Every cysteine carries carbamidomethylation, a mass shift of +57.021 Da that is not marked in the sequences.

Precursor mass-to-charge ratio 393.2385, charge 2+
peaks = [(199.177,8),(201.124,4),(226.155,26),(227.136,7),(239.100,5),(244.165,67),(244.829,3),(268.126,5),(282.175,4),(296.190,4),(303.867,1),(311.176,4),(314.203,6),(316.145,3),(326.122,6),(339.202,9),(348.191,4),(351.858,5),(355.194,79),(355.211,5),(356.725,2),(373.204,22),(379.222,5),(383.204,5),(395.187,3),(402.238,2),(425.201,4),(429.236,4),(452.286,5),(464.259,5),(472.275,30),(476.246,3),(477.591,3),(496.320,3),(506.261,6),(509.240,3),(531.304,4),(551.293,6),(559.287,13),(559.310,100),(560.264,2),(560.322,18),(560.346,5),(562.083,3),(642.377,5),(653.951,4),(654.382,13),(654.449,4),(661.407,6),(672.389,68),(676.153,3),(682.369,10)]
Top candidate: LLSVEPK (prob. 0.99)
Intensity explained: 69%
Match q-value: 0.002
Protein match: Nodulation protein N (CCNA_00991, A0A0H3C8C7)
Protein positions: 110-116
Assigned peaks: 199.177 (a2); 201.124 (int(LS)); 226.155 (y2-H2O); 227.136 (y2-NH3); 244.165 (y2); 314.203 (b3); 355.194 (y3-H2O); 373.204 (y3); 472.275 (y4); 559.310 (y5); 654.382 (y6-H2O); 672.389 (y6)

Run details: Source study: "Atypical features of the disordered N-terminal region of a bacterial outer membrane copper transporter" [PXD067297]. The sample comes from Caulobacter vibrioides NA1000. Recorded for this sample: strain: NA1000; medium: PYE. Proteins were subjected to digestion with trypsin. The experiment used timsTOF Pro as its mass spectrometer.